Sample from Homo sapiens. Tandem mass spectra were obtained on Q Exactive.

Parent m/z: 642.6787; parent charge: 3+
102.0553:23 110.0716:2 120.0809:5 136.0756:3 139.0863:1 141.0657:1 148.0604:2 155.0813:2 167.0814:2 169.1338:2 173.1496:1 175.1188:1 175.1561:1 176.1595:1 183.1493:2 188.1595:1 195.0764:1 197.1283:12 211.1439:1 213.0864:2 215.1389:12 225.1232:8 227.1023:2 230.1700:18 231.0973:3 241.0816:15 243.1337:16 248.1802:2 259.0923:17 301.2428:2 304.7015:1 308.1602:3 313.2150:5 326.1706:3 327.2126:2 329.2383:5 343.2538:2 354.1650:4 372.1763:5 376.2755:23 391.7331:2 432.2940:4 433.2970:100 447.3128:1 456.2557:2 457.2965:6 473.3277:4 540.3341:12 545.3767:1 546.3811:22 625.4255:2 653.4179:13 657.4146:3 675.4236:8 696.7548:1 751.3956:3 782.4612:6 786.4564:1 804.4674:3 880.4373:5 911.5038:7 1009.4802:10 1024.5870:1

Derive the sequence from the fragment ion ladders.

The precursor appears at m/z 642.6787 with charge 3+; its neutral mass is 1925.014 Da.

Starting from water plus a proton (19.018), the y series reads from the C-terminus:
y1 376.2755: +357.2577 = K(+229.16)
y2 433.2970: +57.0215 = G
y3 546.3811: +113.0841 = L/I
y4 675.4236: +129.0425 = E
y5 804.4674: +129.0438 = E
Difference between MH+ and the last y ion: 1121.55 = an unread stretch

Starting from a proton (1.007), the b series reads from the N-terminus:
b1 329.2383: +328.2310 = V with the terminal +229.16
b2 457.2965: +128.0582 = Q
b4 751.3956: +294.0991 = a gap consistent with F + M(+15.99), or M + Y
b5 880.4373: +129.0417 = E
b6 1009.4802: +129.0429 = E

Given the precursor mass, the b ion at 1009.4802 and the y ion at 804.4674 break bonds that are 113.08 apart: L/I

So far the sequence reads (tmt)-VQ[294.0991 Da]EELEELGK(tmt), with masses in place of the unread parts. Mass does not tell L from I, so L stands for either.

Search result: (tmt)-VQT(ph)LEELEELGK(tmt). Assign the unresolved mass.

294.0991 = T(ph)L (calculated 294.098)
The whole peptide comes to 1925.016 Da, against 1925.014 measured.

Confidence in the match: 99%
Fragment annotation: 102.0553 = Imm-E, 215.1389 = internal LE-CO, 225.1232 = internal LE-H2O, 230.1700 = tag ion, 231.0973 = internal EE-CO, 241.0816 = internal EE-H2O, 243.1337 = internal LE, 259.0923 = internal EE, 301.2428 = a1, 329.2383 = b1, 354.1650 = internal LEE-H2O, 372.1763 = internal LEE, 376.2755 = y1, 433.2970 = y2, 457.2965 = b2, 540.3341 = b3-H3PO4, 546.3811 = y3, 653.4179 = b4-H3PO4, 657.4146 = y4-H2O, 675.4236 = y4, 751.3956 = b4, 782.4612 = b5-H3PO4, 786.4564 = y5-H2O, 804.4674 = y5, 880.4373 = b5, 911.5038 = b6-H3PO4, 1009.4802 = b6, 1024.5870 = b7-H3PO4